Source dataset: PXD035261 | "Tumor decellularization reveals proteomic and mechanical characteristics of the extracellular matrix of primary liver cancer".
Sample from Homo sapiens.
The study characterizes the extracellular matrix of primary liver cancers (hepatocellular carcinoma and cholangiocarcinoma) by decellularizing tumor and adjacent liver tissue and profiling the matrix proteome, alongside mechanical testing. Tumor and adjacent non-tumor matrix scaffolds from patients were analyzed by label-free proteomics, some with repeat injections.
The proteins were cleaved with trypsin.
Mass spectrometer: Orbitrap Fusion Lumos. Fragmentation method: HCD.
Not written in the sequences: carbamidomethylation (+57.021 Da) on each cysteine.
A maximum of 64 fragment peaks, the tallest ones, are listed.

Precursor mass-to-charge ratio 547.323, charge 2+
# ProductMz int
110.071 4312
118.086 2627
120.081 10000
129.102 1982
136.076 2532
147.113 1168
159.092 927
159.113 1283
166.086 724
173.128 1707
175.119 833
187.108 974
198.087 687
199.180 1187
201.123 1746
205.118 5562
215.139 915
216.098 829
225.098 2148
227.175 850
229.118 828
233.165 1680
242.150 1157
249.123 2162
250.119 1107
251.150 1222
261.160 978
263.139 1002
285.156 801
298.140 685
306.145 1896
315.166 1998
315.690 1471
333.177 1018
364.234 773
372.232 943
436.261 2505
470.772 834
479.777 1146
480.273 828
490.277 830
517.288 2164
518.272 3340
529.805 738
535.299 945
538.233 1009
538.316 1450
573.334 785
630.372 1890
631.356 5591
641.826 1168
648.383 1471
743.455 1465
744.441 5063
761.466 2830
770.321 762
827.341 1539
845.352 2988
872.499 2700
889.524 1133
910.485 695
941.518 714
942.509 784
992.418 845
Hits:
  QGVLHLLQSV (prob. 99%)
Mods: none
Formula: C49H84N14O14
Theoretical neutral mass: 1092.6291 Da
Explained intensity: 55%
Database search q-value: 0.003
Protein: Unconventional myosin-Ie (MYO1E, Q12965)
Position in protein: 653-662
Termini: one end was not made by the enzyme
Assignments:
* 110.071 = immonium H
* 118.086 = y1
* 187.108 = y2-18
* 198.087 = int QS-18
* 199.180 = int LL-28
* 205.118 = y2
* 216.098 = int QS
* 227.175 = int LL
* 242.150 = int LQ
* 251.150 = int LH
* 285.156 = b3
* 315.166 = y3-18
* 315.690 = b6-18^2+
* 333.177 = y3
* 364.234 = int LHL
* 372.232 = b7-18^2+
* 436.261 = b8-18^2+
* 479.777 = b9-18^2+
* 480.273 = b9-17^2+
* 517.288 = b5-18
* 518.272 = b5-17
* 535.299 = b5
* 538.316 = precursor-18^2+
* 630.372 = b6-18
* 631.356 = b6-17
* 648.383 = b6
* 743.455 = b7-18
* 744.441 = b7-17
* 761.466 = b7
* 872.499 = b8-17
* 889.524 = b8